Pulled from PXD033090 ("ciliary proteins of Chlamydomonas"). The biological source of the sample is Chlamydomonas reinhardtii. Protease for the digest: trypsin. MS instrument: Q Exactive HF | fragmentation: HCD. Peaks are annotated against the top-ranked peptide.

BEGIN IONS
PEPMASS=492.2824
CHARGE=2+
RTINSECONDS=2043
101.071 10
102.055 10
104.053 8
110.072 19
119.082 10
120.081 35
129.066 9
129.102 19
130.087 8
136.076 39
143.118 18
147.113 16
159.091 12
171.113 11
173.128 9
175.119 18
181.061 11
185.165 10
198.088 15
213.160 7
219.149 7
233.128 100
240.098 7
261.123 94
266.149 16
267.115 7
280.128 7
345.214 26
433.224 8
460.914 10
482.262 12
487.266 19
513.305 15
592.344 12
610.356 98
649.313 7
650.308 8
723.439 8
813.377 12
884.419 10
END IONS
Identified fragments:
* 129.102 = y1-H2O
* 130.087 = y1-NH3
* 136.076 = immonium Y
* 147.113 = y1
* 233.128 = a2
* 261.123 = b2
* 266.149 = int PPA
* 345.214 = y3
* 513.305 = y5
* 592.344 = y6-H2O
* 610.356 = y6
* 723.439 = y7
Possible peptides:
  PYIPPAPTK	0.99
Modified residues: none | Elemental formula: C48H74N10O12 | Precursor mass error: +1.5 ppm | Share of listed intensity explained: 58% | Order taken from the database: P1-Y2, P5-A6, P7-T8